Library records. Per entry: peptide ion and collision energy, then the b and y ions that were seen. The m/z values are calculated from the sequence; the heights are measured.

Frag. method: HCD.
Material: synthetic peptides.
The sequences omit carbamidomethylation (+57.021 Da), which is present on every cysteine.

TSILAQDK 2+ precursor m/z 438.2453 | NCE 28
147.113 29 y1
189.087 37 b2
262.140 14 y2
302.171 11 b3
344.205 16 y6(2+)
390.198 9 y3
461.235 52 y4
574.320 100 y5
687.404 74 y6
774.436 19 y7

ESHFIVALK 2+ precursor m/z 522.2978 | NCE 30
147.113 88 y1
260.197 29 y2
331.234 20 y3
354.141 21 b3
414.261 100 y7(2+)
430.302 23 y4
457.777 38 y8(2+)
501.209 16 b4
543.386 32 y5
614.293 14 b5
690.455 71 y6
713.362 14 b6
784.399 42 b7
827.514 12 y7
897.483 15 b8

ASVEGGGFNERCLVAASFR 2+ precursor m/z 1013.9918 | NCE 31
175.119 34 y1
258.145 4 b3
322.187 3 y2
409.219 6 y3
480.257 15 y4
540.293 24 y9(2+)
551.294 22 y5
604.814 5 y10(2+)
650.362 11 y6
661.835 3 y11(2+)
738.849 4 b14(2+)
763.446 4 y7
792.391 5 y14(2+)
820.902 100 y15(2+)
923.477 19 y8
934.957 5 y17(2+)
978.473 3 y18(2+)
1476.690 9 b14
1547.727 4 b15

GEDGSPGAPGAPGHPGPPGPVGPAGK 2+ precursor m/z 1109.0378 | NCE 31
187.071 6 b2
204.134 6 y2
302.098 5 b3
372.224 18 y4
429.246 35 y5
446.152 6 b5
528.314 8 y6
625.367 12 y7
661.354 9 y15(2+)
671.263 27 b8
682.388 8 y8
773.910 39 y18(2+)
779.441 9 y9
825.337 5 b10
876.494 39 y10
886.466 30 y21(2+)
896.374 14 b11
933.515 15 y11
1030.568 100 y12
1187.508 15 b14
1321.701 37 y15
1546.812 36 y18